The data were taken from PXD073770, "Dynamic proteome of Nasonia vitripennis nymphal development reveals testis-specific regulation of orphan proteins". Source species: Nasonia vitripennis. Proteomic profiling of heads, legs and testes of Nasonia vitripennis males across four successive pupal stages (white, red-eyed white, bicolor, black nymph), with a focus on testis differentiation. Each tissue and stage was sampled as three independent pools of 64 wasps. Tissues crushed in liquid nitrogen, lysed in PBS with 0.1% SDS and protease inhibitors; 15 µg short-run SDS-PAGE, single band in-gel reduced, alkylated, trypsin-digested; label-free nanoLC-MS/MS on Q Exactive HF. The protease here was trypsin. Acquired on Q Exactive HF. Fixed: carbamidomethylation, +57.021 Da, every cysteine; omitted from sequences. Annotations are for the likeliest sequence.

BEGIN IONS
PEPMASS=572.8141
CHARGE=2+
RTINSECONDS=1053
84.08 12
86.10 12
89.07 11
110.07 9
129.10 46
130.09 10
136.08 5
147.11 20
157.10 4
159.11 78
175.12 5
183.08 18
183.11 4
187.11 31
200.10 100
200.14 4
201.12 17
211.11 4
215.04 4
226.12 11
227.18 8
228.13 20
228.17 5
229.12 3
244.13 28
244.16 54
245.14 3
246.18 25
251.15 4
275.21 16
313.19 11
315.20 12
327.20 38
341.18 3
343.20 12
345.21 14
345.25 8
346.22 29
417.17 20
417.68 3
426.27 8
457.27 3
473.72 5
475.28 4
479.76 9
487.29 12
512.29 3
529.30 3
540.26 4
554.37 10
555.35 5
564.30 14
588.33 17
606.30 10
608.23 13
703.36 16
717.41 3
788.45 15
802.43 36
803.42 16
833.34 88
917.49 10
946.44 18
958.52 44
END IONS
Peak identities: 84.08 is immonium K-NH3, 129.10 is y1-H2O, 130.09 is y1-NH3, 147.11 is y1, 159.11 is a2, 187.11 is b2, 226.12 is b3-H2O, 275.21 is y2, 315.20 is a4, 341.18 is internal PDK, 343.20 is b4, 479.76 is y9(2+), 487.29 is y4, 529.30 is y10(2+), 564.30 is p-NH3(2+), 588.33 is y5, 703.36 is y6, 802.43 is y7, 958.52 is y9
Proposed peptides: {"SVGVVDTPDKK": 0.99}
Elemental formula: C49H85N13O18; Calculated monoisotopic mass: 1143.6136 Da; Matched intensity: 37%; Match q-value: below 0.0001; From protein: Large ribosomal subunit protein eL28 (A0A7M7T695); Position in protein: 50-60; Organism: Nasonia vitripennis; Observed mass: 1143.614 Da